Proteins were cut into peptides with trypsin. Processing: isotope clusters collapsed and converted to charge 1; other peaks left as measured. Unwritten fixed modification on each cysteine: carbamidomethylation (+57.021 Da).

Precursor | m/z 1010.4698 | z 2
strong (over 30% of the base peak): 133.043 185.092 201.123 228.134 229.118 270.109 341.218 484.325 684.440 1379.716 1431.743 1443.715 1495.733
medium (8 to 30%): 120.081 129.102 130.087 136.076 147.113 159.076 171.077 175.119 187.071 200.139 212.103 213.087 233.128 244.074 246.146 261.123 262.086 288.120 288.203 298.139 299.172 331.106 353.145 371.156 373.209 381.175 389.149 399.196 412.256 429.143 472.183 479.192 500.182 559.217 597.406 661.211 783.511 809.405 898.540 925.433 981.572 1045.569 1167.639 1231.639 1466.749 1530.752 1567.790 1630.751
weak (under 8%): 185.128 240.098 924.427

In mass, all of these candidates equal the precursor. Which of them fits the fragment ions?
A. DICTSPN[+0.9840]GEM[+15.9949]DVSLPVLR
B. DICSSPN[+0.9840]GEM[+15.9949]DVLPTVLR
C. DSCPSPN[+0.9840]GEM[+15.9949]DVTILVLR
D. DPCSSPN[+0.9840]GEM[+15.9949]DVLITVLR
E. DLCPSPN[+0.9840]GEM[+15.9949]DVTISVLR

Answer: A

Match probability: 0.98
What each peak is: 133.043 -> imm(C(cam)); 175.119 -> y1; 201.123 -> a2; 229.118 -> b2; 270.109 -> int. PN[+0.9840]G; 288.203 -> y2; 389.149 -> b3; 472.183 -> b4-H2O; 484.325 -> y4; 559.217 -> b5-H2O; 597.406 -> y5; 661.211 -> int. PN[+0.9840]GEM[+15.9949]D; 684.440 -> y6; 783.511 -> y7; 898.540 -> y8; 981.572 -> y9-CH4SO; 1045.569 -> y9; 1167.639 -> y11-CH4SO; 1231.639 -> y11; 1379.716 -> y13-CH4SO; 1443.715 -> y13; 1466.749 -> y14-CH4SO; 1530.752 -> y14; 1567.790 -> y15-CH4SO